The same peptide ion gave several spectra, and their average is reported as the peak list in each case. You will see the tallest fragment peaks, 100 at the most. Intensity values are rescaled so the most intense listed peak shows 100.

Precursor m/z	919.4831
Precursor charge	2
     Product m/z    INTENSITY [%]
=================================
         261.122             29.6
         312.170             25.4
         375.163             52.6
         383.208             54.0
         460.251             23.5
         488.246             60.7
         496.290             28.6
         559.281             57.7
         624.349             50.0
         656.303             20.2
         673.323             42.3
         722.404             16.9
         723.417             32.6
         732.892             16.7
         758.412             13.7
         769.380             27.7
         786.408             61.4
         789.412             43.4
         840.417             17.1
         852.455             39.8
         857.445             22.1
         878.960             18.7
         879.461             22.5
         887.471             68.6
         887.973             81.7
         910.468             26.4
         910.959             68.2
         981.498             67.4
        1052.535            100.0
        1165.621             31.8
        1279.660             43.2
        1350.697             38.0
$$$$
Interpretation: M(ox)LNLANLAEEVQIAHR
Est. probability: 0.99
Modifications: oxidation on M1
Molecular formula: C78H132N24O25S
Calculated mass: 1836.9516 Da
Species: Zea mays
Order not fixed by the main ion series: M1-L2, H15-R16
Ions assigned: b2 = 261.122, y2 = 312.170, b3 = 375.163, y3 = 383.208, a4 = 460.251, b4 = 488.246, y4 = 496.290, b5 = 559.281, y5 = 624.349, b6-NH3 = 656.303, b6 = 673.323, b7-CH4SO = 722.404, y6 = 723.417, a7 = 758.412, b7-NH3 = 769.380, b7 = 786.408, y14²⁺ = 789.412, b8-NH3 = 840.417, y7 = 852.455, b8 = 857.445, parent-CH4SO²⁺ = 887.471, parent-CH4SO²⁺ iso1 = 887.973, parent-H2O²⁺ = 910.468, parent-NH3²⁺ = 910.959, y8 = 981.498, y9 = 1052.535, y10 = 1165.621, y11 = 1279.660, y12 = 1350.697

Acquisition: Species: Zea mays. Fragmentation was done with CID.